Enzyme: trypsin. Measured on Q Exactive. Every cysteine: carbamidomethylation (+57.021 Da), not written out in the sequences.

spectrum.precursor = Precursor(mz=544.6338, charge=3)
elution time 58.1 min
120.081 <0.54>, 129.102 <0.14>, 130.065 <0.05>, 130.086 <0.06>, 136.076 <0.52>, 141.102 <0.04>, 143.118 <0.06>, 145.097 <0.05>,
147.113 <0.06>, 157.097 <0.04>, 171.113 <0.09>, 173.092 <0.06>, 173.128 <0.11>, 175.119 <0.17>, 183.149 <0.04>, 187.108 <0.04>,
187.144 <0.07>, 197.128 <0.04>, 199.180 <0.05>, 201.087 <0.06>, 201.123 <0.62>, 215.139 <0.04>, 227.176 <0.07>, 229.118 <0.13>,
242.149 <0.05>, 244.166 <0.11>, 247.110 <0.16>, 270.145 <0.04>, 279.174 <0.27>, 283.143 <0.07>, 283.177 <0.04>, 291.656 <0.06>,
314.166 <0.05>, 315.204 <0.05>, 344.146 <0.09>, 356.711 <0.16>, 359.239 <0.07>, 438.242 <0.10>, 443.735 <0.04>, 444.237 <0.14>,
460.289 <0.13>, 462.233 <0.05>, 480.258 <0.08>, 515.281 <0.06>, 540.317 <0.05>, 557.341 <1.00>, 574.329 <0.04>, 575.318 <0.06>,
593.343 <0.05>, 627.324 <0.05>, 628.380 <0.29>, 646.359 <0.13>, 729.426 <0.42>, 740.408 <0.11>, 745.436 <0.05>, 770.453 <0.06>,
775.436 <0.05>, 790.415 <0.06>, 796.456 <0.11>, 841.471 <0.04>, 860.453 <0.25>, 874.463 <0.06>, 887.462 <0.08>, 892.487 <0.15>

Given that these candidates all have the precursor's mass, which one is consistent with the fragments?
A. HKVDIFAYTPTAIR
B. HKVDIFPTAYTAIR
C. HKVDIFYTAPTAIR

C, sequence HKVDIFYTAPTAIR. Compare the matched b and y ions: 9 for A, 7 for B and 11 for C.

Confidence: confident
Assignments: 120.081 [F immonium], 136.076 [Y immonium], 145.097 [int(TA-CO)], 173.092 [int(TA)], 175.119 [y1], 201.123 [int(DI-CO)], 229.118 [int(DI)], 270.145 [int(TAP)], 279.174 [y5^2+], 359.239 [y3], 438.242 [y8-NH3^2+], 443.735 [b7-NH3^2+], 460.289 [y4], 480.258 [b4], 540.317 [y5-NH3], 557.341 [y5], 593.343 [b5], 628.380 [y6], 729.426 [y7], 740.408 [b6], 892.487 [y8]